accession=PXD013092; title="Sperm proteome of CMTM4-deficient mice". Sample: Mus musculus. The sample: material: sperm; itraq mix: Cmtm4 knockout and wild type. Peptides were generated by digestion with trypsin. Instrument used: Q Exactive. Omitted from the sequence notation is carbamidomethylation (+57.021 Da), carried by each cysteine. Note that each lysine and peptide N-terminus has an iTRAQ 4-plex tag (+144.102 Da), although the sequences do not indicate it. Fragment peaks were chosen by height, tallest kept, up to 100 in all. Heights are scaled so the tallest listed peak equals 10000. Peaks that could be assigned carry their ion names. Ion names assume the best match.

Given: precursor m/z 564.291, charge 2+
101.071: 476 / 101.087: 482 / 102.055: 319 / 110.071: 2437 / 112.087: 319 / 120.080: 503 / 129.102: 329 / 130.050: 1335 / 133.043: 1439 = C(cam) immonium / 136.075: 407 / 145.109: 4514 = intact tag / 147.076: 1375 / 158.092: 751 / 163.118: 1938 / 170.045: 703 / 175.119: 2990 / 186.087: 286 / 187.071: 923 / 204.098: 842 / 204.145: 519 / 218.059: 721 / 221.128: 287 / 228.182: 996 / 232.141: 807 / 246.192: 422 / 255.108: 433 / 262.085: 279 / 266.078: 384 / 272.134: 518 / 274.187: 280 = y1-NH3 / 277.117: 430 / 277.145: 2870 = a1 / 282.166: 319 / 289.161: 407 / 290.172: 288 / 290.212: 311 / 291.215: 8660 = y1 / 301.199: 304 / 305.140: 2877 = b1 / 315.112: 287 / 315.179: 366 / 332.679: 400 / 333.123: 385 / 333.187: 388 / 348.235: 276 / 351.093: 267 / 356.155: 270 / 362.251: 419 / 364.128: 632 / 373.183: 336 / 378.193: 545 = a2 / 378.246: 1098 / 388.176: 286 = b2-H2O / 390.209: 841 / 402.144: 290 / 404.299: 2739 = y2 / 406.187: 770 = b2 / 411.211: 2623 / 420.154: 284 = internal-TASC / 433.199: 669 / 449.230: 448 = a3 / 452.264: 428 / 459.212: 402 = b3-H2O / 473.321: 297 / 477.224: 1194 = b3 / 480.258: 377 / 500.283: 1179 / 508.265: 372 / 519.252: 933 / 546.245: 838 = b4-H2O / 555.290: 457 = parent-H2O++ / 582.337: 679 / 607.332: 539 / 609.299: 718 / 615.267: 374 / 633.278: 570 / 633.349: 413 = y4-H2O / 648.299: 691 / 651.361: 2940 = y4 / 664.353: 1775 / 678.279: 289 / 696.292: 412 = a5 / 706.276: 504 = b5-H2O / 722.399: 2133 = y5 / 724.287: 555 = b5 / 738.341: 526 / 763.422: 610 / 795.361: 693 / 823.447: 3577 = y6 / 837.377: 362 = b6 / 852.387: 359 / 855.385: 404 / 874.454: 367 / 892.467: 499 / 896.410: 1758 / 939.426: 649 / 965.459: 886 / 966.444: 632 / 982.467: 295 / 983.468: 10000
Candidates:
- CTASCLK: 0.95
Modified residues: only the fixed ones | Elemental formula: C40[13C]6H82N12[15N]2O14S2 | Explained intensity: 40% | Precursor neutral mass: 1126.567 Da | Residues the ladder does not order: S4-C5